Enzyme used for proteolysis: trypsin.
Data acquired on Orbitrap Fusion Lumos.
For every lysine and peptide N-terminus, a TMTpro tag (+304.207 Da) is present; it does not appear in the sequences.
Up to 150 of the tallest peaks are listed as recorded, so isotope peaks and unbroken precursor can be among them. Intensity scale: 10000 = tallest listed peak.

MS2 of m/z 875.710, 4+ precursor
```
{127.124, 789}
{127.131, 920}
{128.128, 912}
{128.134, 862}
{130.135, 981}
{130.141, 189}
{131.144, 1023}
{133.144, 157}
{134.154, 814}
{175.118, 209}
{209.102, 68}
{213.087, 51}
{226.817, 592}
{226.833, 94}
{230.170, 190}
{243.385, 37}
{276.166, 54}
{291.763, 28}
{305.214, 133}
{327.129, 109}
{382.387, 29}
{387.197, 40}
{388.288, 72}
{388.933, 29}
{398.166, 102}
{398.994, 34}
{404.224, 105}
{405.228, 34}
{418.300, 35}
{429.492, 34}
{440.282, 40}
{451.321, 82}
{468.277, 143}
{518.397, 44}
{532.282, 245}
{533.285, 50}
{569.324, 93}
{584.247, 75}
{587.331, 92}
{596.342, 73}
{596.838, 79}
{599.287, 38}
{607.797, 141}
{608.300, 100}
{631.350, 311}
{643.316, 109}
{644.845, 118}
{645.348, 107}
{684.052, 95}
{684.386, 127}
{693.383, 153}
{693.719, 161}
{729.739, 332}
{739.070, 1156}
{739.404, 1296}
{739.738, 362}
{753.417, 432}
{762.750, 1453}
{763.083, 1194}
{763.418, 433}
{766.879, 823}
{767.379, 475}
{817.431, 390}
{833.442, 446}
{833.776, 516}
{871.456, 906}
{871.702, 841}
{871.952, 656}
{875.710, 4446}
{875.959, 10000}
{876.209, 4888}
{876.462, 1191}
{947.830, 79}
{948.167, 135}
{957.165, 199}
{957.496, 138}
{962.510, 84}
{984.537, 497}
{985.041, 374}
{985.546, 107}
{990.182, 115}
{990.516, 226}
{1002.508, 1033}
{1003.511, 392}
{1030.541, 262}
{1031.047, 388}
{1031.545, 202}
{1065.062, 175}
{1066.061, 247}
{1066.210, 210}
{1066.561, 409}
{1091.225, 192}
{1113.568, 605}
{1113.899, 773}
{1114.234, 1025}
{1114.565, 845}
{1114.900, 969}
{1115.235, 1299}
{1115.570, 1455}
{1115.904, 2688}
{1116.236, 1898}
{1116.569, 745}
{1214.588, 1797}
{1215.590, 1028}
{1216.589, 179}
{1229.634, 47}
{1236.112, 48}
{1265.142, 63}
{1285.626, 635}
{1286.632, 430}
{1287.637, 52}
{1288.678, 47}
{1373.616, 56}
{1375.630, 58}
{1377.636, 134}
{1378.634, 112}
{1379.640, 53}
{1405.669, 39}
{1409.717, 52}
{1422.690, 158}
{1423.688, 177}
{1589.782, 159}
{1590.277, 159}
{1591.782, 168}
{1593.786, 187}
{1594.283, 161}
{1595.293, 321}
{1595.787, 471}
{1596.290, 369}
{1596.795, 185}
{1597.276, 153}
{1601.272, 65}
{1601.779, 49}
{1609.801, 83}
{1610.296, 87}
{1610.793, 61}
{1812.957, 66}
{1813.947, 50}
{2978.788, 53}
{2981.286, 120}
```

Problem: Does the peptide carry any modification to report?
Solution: None.

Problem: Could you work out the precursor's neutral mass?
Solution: The m/z less the proton mass (1.00728), all multiplied by 4, is 3498.811 Da.

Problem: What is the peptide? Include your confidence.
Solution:
- YTITFSRDEDKLHAPDNAWVQQTR | very strong, 99%

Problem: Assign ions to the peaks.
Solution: y1 175.118; y2 276.166; y3 404.224; y4 532.282; y5 631.350; y6 817.431; y8 1002.508; y10 1214.588; y10^2 607.797; y11 1285.626; y11^2 643.316; y12 1422.690; y14^2 984.537; y21^2 1409.717; b1 468.277; b2 569.324; b7^2 587.331; b8 1288.678; b8^2 644.845; b10^2 766.879; b12^3 693.383; b13^3 739.070; b14^3 762.750; b16^3 833.442; b17^3 871.456; b19^3 957.165; b20^3 990.182; y3-NH3 387.197; y10-NH3^2 599.287; y12-NH3 1405.669; a1 440.282; prec^4 875.710; int. HA 209.102; int. PD 213.087; int. PDN 327.129; int. APDN 398.166; int. PDNAW 584.247; tag ion 305.214; tag reporter 127.124; tag reporter 127.131; tag reporter 128.128; tag reporter 128.134; tag reporter 130.135; tag reporter 130.141; tag reporter 131.144; tag reporter 133.144; tag reporter 134.154; y3 13C 405.228; y4 13C 533.285; y10^2 13C 608.300; b8^2 13C 645.348; b12^3 13C 693.719; b13^3 13C 739.404; b13^3 13C2 739.738; b14^3 13C 763.083; b14^3 13C2 763.418; b10^2 13C 767.379; b16^3 13C 833.776; prec^4 13C 875.959; prec^4 13C2 876.209; prec^4 13C3 876.462; b19^3 13C 957.496; y14^2 13C 985.041; y14^2 13C2 985.546; b20^3 13C 990.516; y8 13C 1003.511; y10 13C 1215.590; y10 13C2 1216.589; y11 13C 1286.632; y11 13C2 1287.637; y12 13C 1423.688

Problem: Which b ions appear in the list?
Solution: b1, b2, b7, b8, b10, b12, b13, b14, b16, b17, b19 and b20.

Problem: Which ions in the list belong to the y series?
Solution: y1, y2, y3, y4, y5, y6, y8, y10, y11, y12, y14 and y21.